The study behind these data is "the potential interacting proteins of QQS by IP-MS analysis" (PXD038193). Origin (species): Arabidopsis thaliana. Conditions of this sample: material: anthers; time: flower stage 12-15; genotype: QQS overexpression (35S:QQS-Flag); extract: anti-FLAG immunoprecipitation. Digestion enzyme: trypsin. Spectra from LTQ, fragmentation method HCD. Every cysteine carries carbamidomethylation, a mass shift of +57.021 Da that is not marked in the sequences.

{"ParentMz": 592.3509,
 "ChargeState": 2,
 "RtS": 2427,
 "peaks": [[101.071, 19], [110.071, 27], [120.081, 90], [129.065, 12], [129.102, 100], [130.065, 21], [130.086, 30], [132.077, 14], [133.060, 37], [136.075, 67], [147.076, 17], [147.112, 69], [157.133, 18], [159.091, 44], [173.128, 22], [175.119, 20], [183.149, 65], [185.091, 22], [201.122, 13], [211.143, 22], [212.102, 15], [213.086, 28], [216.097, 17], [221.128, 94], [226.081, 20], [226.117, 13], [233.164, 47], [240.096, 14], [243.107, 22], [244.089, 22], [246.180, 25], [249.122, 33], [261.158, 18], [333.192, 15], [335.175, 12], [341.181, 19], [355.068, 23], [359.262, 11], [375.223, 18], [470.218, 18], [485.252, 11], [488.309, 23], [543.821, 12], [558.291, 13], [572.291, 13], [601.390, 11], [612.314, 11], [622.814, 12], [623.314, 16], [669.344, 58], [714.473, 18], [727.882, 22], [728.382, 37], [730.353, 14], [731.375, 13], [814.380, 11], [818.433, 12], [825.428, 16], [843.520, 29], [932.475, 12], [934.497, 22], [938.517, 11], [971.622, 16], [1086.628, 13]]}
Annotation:
147.112,y1 +K
246.180,y2 +V
359.262,y3 +L
601.390,y5 +EL
201.122,b2 +IS
825.428,b8
938.517,b9 +L
129.102,y1-H2O
130.086,y1-NH3
173.128,a2
What it could be:
- ISGLPDELLVK (prob. 0.45)
- ISGLPDEILVK (prob. 0.45)
I/L variants: identical fragment masses.
Measured neutral mass: 1182.687 Da